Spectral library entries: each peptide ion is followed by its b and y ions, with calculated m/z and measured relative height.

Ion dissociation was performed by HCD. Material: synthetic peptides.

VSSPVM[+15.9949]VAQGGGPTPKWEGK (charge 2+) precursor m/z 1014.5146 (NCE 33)
204.134	24	y2
333.177	20	y3
371.193	10	b4
519.256	40	y4
617.296	10	b6
716.365	9	b7
744.404	100	y6
779.888	12	y15^2+
787.402	9	b8
829.422	6	y16^2+
877.948	76	y17^2+
921.464	24	y18^2+
942.504	25	y8
999.526	21	y9
1056.547	37	y10
1113.569	83	y11
1241.627	28	y12
1312.664	91	y13
1411.733	28	y14

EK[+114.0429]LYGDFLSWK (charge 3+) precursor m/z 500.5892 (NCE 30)
147.113	27	y1
267.158	7	y4^2+
333.192	26	y2
340.692	11	y5^2+
372.188	16	b2
420.224	100	y3
485.272	17	b3
533.308	79	y4
584.288	4	b9^2+
648.335	6	b4
680.377	37	y5
705.357	3	b5
795.404	16	y6
820.384	24	b6
852.425	36	y7
967.452	14	b7
1015.488	6	y8

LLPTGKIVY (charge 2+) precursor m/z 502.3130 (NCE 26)
182.081	3	y1
227.175	11	b2
389.229	100	y7^2+
445.771	2	y8^2+
579.350	3	y5
680.398	3	y6
777.451	31	y7
822.545	2	b8

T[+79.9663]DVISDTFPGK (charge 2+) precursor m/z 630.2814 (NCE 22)
147.113	5	y1
204.134	5	y2
297.048	2	b2
301.187	52	y3
396.117	43	b3
448.255	10	y4
482.261	10	y9^2+
509.201	6	b4
549.303	8	y5
664.330	15	y6
751.362	91	y7
864.446	100	y8
963.515	11	y9
1078.542	8	y10

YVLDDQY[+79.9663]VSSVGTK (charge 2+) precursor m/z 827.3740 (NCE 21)
147.113	2	y1
263.139	39	b2
305.182	21	y3
376.223	17	b3
404.250	3	y4
491.250	11	b4
578.314	17	y6
606.277	7	b5
639.766	2	y11^2+
677.383	12	y7
696.308	100	y12^2+
734.336	6	b6
745.842	7	y13^2+
920.412	13	y8
977.365	3	b7
1048.471	8	y9
1076.434	7	b8
1163.498	18	y10
1278.525	43	y11
1349.566	2	b11
1391.609	23	y12